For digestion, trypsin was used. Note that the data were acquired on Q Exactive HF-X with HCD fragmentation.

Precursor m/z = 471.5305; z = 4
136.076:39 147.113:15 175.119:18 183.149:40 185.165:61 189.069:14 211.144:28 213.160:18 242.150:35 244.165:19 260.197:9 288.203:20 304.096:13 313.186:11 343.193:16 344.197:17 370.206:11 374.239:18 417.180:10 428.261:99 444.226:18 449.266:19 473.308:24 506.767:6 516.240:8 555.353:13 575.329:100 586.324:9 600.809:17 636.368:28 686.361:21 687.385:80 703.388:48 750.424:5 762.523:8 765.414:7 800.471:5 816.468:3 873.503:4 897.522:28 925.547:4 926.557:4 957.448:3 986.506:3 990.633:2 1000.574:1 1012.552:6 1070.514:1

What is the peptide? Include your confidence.
KKPVPLVLDQEYVNLK
Reliability: 99%
Close rivals: -

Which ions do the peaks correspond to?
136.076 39 Y immonium
147.113 15 y1
175.119 18 unknown
183.149 40 unknown
185.165 61 unknown
189.069 14 unknown
211.144 28 unknown
213.160 18 unknown
242.150 35 unknown
244.165 19 unknown
260.197 9 y2
288.203 20 unknown
304.096 13 unknown
313.186 11 unknown
343.193 16 unknown
344.197 17 unknown
370.206 11 unknown
374.239 18 y3
417.180 10 unknown
428.261 99 unknown
444.226 18 unknown
449.266 19 unknown
473.308 24 y4
506.767 6 unknown
516.240 8 unknown
555.353 13 unknown
575.329 100 unknown
586.324 9 unknown
600.809 17 unknown
636.368 28 y5
686.361 21 unknown
687.385 80 unknown
703.388 48 unknown
750.424 5 unknown
762.523 8 b7
765.414 7 y6
800.471 5 unknown
816.468 3 unknown
873.503 4 unknown
897.522 28 unknown
925.547 4 unknown
926.557 4 unknown
957.448 3 unknown
986.506 3 unknown
990.633 2 b9
1000.574 1 unknown
1012.552 6 unknown
1070.514 1 unknown

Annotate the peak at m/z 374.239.
m/z 374.239 = y3; the last 3 residues (NLK), charge 1+.

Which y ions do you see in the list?
y1, y2, y3, y4, y5 and y6.

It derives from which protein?
Cyclin-L2 (Ccnl2, Q9JJA7), residues 156 to 171.